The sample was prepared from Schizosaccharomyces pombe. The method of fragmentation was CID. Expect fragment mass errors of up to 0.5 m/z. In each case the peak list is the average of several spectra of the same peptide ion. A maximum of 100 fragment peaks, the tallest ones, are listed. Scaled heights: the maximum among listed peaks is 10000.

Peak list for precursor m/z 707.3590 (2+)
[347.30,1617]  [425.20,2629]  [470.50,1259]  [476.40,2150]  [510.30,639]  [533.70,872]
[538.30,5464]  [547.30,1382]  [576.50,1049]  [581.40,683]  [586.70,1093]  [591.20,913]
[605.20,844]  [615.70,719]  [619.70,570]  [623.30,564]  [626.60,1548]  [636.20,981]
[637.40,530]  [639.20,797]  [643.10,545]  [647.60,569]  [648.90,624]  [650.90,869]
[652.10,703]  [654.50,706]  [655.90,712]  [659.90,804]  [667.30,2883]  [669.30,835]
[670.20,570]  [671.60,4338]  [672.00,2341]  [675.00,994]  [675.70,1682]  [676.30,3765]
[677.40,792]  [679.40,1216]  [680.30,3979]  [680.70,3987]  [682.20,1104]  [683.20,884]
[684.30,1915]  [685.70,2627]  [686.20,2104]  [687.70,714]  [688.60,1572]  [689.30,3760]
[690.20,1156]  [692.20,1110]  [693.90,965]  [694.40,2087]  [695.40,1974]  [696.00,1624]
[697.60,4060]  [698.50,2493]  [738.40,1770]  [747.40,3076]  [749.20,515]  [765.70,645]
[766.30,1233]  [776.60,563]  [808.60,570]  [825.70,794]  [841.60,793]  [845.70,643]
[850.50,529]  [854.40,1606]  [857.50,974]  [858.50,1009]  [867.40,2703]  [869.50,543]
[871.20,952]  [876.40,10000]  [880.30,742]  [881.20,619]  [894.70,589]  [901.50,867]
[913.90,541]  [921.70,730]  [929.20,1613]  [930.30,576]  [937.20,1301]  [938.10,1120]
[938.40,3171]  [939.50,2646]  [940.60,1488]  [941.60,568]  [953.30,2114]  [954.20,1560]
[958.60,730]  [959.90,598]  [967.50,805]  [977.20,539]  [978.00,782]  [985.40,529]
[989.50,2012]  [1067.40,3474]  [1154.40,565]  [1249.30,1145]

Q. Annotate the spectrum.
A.
m/z 347.30: y3+
m/z 425.20: b4+
m/z 476.40: y4+
m/z 510.30: a5+
m/z 538.30: b5+
m/z 547.30: y5+
m/z 667.30: b6+
m/z 676.30: y6+
m/z 677.40: y6+ isotope
m/z 738.40: b7+
m/z 747.40: y7+
m/z 867.40: b8+
m/z 876.40: y8+
m/z 938.40: b9+
m/z 989.50: y9+
m/z 1067.40: b10+
m/z 1154.40: b11+

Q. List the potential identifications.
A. Q(pyro)AELIEAEAESLK
Confidence: 0.99
Next best: none close

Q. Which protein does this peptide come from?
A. General negative regulator of transcription subunit 3 (not3, O13870), residues 137 to 149.